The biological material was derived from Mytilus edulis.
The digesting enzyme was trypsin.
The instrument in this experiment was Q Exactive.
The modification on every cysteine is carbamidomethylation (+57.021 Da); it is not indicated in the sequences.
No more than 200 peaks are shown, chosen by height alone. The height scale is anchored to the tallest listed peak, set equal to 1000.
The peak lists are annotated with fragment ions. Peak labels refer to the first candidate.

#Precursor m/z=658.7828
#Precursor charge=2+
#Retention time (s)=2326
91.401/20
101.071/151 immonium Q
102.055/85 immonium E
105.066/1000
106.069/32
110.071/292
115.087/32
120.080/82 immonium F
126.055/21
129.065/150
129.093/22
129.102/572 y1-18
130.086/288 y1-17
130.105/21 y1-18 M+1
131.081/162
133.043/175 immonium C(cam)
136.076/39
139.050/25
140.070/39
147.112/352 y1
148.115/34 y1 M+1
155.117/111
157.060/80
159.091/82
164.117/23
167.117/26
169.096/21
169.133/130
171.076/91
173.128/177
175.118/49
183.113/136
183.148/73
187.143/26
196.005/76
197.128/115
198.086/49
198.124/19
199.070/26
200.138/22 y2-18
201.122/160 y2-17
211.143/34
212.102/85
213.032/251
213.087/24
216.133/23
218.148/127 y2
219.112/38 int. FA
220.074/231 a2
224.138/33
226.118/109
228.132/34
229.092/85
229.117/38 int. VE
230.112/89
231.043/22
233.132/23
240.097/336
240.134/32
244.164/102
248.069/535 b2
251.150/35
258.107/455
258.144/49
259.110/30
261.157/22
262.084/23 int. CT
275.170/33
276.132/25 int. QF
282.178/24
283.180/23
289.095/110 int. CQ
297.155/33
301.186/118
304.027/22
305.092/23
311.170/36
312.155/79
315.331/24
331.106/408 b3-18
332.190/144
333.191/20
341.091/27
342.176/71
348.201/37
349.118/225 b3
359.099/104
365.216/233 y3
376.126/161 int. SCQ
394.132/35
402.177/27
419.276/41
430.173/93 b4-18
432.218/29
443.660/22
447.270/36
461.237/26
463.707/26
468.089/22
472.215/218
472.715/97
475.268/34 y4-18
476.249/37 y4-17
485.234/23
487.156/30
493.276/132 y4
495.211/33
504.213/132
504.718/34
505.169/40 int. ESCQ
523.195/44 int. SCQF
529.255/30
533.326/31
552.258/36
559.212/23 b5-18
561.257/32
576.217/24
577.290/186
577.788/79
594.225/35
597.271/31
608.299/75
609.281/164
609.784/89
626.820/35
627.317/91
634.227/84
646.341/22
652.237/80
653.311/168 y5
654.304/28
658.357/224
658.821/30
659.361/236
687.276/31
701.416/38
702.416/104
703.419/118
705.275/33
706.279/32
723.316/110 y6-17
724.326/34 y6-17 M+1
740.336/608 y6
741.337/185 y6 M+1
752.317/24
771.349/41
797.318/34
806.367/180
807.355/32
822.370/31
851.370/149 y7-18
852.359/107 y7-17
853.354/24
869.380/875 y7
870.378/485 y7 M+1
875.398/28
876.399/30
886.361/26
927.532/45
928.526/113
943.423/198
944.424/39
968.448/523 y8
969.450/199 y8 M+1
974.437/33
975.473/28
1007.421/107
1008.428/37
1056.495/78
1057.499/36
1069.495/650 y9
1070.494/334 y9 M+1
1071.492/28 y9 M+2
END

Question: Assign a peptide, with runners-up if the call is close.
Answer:
1. SCTVESCQFAK - almost certain

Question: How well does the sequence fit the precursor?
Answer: Taking 658.7841 as the calculated m/z, the error equals -2.0 ppm.

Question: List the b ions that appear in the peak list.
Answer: b2 and b3.